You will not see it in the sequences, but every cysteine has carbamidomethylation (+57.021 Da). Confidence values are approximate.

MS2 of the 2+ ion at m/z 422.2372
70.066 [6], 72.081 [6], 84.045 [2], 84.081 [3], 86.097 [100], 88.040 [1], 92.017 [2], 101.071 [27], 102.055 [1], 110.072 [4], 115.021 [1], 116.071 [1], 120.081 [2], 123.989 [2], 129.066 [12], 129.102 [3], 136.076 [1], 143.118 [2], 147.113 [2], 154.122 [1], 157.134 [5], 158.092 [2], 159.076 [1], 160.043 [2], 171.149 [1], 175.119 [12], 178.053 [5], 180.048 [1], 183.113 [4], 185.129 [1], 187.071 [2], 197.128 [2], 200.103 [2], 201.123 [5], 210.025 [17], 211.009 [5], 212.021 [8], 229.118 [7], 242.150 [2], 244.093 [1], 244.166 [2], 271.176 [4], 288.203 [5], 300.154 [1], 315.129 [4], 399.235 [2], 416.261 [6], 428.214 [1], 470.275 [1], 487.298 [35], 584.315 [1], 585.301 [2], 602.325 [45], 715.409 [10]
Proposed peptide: GALDAQLR
Probability: 0.99
Mass error: -1.4 ppm; Share of listed intensity explained: 78%; Bonds covered: 6 of 7; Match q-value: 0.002; Protein: Solute carrier family 38 member 10 (SLC38A10, Q9HBR0); Neutral mass: 842.460 Da; Residues whose order the peaks leave open: G1-A2
Peaks accounted for:
70.066 [6] (unknown), 72.081 [6] (unknown), 84.045 [2] (imm(Q-NH3)), 84.081 [3] (unknown), 86.097 [100] (imm(L/I)), 88.040 [1] (imm(D)), 92.017 [2] (unknown), 101.071 [27] (a2), 102.055 [1] (unknown), 110.072 [4] (unknown), 115.021 [1] (unknown), 116.071 [1] (unknown), 120.081 [2] (unknown), 123.989 [2] (unknown), 129.066 [12] (b2), 129.102 [3] (unknown), 136.076 [1] (unknown), 143.118 [2] (unknown), 147.113 [2] (unknown), 154.122 [1] (unknown), 157.134 [5] (int AL-CO), 158.092 [2] (y1-NH3), 159.076 [1] (int DA-CO), 160.043 [2] (unknown), 171.149 [1] (unknown), 175.119 [12] (y1), 178.053 [5] (unknown), 180.048 [1] (unknown), 183.113 [4] (unknown), 185.129 [1] (int AL), 187.071 [2] (int DA), 197.128 [2] (unknown), 200.103 [2] (int AQ), 201.123 [5] (int LD-CO), 210.025 [17] (unknown), 211.009 [5] (unknown), 212.021 [8] (unknown), 229.118 [7] (int LD), 242.150 [2] (b3), 244.093 [1] (unknown), 244.166 [2] (unknown), 271.176 [4] (y2-NH3), 288.203 [5] (y2), 300.154 [1] (int ALD), 315.129 [4] (int DAQ), 399.235 [2] (y3-NH3), 416.261 [6] (y3), 428.214 [1] (b5), 470.275 [1] (y4-NH3), 487.298 [35] (y4), 584.315 [1] (y5-H2O), 585.301 [2] (y5-NH3), 602.325 [45] (y5), 715.409 [10] (y6)

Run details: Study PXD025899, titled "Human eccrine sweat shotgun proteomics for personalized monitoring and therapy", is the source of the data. Derived from Homo sapiens. Recorded for this sample: material: eccrine sweat; clinical group: healthy. Digested with trypsin. The instrument in this experiment was Q Exactive Plus. These are deconvoluted peaks, so an ion of higher charge, the precursor included, can appear at its 1+ m/z.